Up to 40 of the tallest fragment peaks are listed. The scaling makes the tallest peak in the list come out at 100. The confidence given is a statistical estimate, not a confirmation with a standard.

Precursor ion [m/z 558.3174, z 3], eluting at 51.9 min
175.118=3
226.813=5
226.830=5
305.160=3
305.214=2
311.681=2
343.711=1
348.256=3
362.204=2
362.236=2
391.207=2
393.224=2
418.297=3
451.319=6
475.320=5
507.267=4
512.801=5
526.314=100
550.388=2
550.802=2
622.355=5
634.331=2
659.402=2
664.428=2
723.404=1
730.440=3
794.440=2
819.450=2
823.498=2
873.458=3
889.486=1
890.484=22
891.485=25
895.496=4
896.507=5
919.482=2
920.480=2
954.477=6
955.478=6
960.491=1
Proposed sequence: [+304.2071]-GIM[+15.9949]QQMNVK[+304.2071]
Chance of being right: 0.90
PTMs: a TMTpro tag on the N-terminus, oxidation on M3 and a TMTpro tag on K9; Chemical formula: C59[13C]14H127N15[15N]4O20S2; Monoisotopic mass: 1671.9297 Da; Matched intensity: 9%; Cleavages seen: 6 of 8; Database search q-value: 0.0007
Peak assignments: 305.214 whole tag | 362.236 b1 | 451.319 y1 | 475.320 b2 | 550.388 y2 | 622.355 b3 | 664.428 y3

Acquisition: Protease for the digest: trypsin. Instrument used: Orbitrap Fusion Lumos.